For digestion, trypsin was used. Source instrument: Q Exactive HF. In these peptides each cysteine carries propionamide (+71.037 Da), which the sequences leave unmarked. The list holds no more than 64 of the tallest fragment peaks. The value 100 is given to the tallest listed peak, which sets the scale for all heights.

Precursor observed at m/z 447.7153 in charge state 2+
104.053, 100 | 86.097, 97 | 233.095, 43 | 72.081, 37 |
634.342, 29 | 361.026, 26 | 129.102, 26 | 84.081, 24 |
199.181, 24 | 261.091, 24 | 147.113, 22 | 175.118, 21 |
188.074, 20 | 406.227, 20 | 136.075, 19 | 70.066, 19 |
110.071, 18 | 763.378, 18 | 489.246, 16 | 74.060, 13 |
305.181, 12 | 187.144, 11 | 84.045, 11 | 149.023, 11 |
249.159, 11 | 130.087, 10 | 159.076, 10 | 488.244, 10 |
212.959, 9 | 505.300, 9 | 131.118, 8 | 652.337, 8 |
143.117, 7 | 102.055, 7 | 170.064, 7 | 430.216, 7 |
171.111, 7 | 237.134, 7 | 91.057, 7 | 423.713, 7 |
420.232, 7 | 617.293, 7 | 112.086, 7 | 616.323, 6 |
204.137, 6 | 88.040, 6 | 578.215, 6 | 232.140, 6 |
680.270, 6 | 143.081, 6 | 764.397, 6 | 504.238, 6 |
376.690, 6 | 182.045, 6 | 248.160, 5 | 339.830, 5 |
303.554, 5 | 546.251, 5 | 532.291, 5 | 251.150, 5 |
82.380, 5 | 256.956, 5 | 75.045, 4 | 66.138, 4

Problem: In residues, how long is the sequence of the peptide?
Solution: Residues: 8.

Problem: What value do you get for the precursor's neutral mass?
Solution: 893.416 Da. Working: subtract the proton mass 1.00728 from the m/z, then multiply by 2.

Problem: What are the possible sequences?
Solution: MEEVTGTK
Confidence: confident
Competing matches: none close

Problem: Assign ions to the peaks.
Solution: [(147.113, "y(1)"), (248.160, "y(2)"), (305.181, "y(3)"), (406.227, "y(4)"), (505.300, "y(5)"), (634.342, "y(6)"), (763.378, "y(7)"), (261.091, "b(2)"), (129.102, "y(1)-H2O"), (130.087, "y(1)-NH3"), (616.323, "y(6)-H2O"), (233.095, "a(2)"), (72.081, "immonium V"), (74.060, "immonium T"), (84.045, "immonium E-H2O"), (84.081, "immonium K-NH3"), (102.055, "immonium E"), (104.053, "immonium M")]

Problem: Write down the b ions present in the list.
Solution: b2.

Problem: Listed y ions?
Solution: y1, y2, y3, y4, y5, y6 and y7.

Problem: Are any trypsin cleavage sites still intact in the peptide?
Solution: No, none.